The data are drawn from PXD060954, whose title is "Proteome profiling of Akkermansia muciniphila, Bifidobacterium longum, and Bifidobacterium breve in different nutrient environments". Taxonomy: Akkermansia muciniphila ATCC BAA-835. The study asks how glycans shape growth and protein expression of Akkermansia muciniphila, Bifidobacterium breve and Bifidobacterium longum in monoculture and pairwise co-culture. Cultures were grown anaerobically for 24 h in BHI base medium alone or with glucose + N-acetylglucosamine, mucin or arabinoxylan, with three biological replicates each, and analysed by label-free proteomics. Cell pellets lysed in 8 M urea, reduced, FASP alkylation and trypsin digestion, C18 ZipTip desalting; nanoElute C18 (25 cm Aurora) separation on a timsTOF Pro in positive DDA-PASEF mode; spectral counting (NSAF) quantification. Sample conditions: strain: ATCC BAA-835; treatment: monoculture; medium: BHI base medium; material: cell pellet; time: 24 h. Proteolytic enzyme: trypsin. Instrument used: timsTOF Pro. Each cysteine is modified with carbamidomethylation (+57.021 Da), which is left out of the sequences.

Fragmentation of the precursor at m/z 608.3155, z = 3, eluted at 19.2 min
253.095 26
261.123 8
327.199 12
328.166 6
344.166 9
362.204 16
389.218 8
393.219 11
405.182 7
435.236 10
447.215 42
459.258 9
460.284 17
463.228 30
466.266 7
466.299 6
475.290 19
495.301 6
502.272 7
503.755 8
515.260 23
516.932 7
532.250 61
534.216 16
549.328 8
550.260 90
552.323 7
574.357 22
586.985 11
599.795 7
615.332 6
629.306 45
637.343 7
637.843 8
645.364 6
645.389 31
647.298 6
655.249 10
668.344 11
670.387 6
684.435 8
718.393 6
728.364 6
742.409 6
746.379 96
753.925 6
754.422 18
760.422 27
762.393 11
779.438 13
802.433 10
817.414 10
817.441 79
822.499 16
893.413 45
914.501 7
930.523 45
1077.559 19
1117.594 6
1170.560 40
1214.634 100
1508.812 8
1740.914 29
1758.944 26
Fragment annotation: 362.204 y3 +SQK | 475.290 y4 +L | 574.357 y5 +V | 645.389 y6 +A | 760.422 y7 +D | 817.441 y8 +G | 930.523 y9 +L | 1077.559 y10 +M[Oxidation] | 637.343 y12^2+ +PV | 253.095 b2 +DH | 463.228 b4 +PI | 550.260 b5 +S | 746.379 b7 +PV | 893.413 b8 +M[Oxidation] | 447.215 b8^2+ | 503.755 b9^2+ +L | 742.409 y7-H2O | 532.250 b5-H2O | 629.306 b6-H2O | 728.364 b7-H2O | 435.236 a4 | 586.985 prec-CH4SO^3+ | 344.166 PVM[Oxidation] internal | 637.843 y12^2+ M+1
Rank 1: DHPISPVM[Oxidation]LGDAVLSQK
P(correct): 99%
Mods: oxidation on M8
Calculated monoisotopic mass: 1821.9295 Da
Mass error: -2.6 ppm
From protein: 2-amino-3-ketobutyrate coenzyme A ligase (kbl, B2ULD3)
Protein's organism: Akkermansia muciniphila
Neutral mass: 1821.925 Da
Order taken from the database: D1-H2, P3-I4, P6-V7, S15-K17